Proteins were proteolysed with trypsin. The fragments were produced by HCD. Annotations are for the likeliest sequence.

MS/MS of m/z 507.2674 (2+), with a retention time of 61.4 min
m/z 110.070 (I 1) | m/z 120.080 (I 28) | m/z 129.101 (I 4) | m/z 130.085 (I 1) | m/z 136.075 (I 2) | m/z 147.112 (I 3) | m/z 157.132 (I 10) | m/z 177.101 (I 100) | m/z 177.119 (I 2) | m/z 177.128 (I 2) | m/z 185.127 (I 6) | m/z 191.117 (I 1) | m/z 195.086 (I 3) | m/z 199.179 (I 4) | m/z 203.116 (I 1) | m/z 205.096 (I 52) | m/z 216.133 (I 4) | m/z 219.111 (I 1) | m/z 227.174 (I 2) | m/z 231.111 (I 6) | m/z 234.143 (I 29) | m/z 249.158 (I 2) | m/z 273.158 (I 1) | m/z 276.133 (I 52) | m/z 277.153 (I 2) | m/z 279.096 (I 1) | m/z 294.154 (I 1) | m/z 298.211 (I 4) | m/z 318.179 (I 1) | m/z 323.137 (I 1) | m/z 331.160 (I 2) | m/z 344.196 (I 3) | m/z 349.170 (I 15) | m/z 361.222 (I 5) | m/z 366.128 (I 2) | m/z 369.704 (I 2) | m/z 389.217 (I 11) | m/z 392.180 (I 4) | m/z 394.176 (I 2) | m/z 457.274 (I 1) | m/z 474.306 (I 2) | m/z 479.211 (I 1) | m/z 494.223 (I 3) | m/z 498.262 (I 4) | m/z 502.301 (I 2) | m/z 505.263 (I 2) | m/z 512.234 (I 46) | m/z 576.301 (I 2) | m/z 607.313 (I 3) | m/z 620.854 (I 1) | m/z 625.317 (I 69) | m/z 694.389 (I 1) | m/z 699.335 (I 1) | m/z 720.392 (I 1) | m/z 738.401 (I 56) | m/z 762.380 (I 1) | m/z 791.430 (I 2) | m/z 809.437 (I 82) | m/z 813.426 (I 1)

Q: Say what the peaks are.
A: {"120.080": "F immonium", "129.101": "y1-H2O", "130.085": "y1-NH3", "136.075": "Y immonium", "147.112": "y1", "157.132": "int. AL-CO", "177.101": "a2", "185.127": "int. AL", "191.117": "int. FA-CO", "199.179": "int. LI-CO", "205.096": "b2", "216.133": "y2-H2O", "219.111": "int. FA", "227.174": "int. LI", "234.143": "y2", "249.158": "int. IY-CO", "276.133": "b3", "277.153": "int. IY", "279.096": "int. YD", "298.211": "int. ALI", "331.160": "y3-H2O", "349.170": "y3", "361.222": "a4", "366.128": "int. YDS", "369.704": "y6++", "389.217": "b4", "392.180": "int. IYD", "474.306": "a5", "479.211": "int. IYDS", "494.223": "y4-H2O", "498.262": "p-H2O++", "502.301": "b5", "505.263": "int. LIYD", "512.234": "y4", "625.317": "y5", "720.392": "y6-H2O", "738.401": "y6", "762.380": "b7-H2O", "791.430": "y7-H2O", "809.437": "y7"}

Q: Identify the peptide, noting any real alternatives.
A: GFALIYDSK
Posterior probability: 99%
Other possibilities: none in contention

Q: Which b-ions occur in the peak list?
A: b2, b3, b4 and b5.

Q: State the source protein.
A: 37S ribosomal protein s24 (Rt10032_c12g4925, A0A511KKK5, Rhodotorula toruloides), residues 299 to 307; the same sequence is also encoded elsewhere (other genes: 2).